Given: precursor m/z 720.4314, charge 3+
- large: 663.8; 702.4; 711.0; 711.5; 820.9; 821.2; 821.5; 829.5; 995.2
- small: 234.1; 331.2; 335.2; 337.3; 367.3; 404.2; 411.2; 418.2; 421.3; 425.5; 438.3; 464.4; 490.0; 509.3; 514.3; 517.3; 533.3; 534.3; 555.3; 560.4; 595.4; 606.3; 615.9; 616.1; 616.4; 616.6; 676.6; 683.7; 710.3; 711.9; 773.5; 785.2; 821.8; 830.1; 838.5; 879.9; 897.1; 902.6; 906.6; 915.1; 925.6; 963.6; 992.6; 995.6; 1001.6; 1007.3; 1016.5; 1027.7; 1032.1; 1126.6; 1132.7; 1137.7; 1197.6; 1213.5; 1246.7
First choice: AVPVPVIASGGIANLEQVLALK
Estimated probability: 0.90
Formula: C99H171N25O28
Monoisotopic mass: 2158.2725 Da
Matched intensity: 28%
Source protein: 1-(5-phosphoribosyl)-5-[(5-phosphoribosylamino)methylideneamino] imidazole-4-carboxamide isomerase (hisA, A0A1E7YMI9)
Protein positions: 189-210
Organism: Acidithiobacillus caldus
Precursor neutral mass: 2158.272 Da
Stretches of unproven order: A1-V2, P3-V4, V6-I7, A8-S9, I12-A13, L15-L19, A20-L21
Fragment matches:
| m/z | ion |
|---|---|
| 331.2 | y3 |
| 1027.7 | y9 |
| 514.3 | y9(2+) |
| 606.3 | y11(2+) |
| 663.8 | y13(2+) |
| 897.1 | y18(2+) |
| 995.2 | y20(2+) |
| 367.3 | b4 |
| 464.4 | b5 |
| 676.6 | b7 |
| 1132.7 | b13 |
| 1246.7 | b14 |
| 915.1 | b19(2+) |
| 1007.3 | b21(2+) |

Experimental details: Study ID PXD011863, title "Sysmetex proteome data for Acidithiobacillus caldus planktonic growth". The sample material stems from Acidithiobacillus caldus. Recorded for this sample: material: planktonic cells. Digested with trypsin. Acquisition was done on LTQ Orbitrap Elite. The fragment scans are low resolution (about ±0.5 m/z).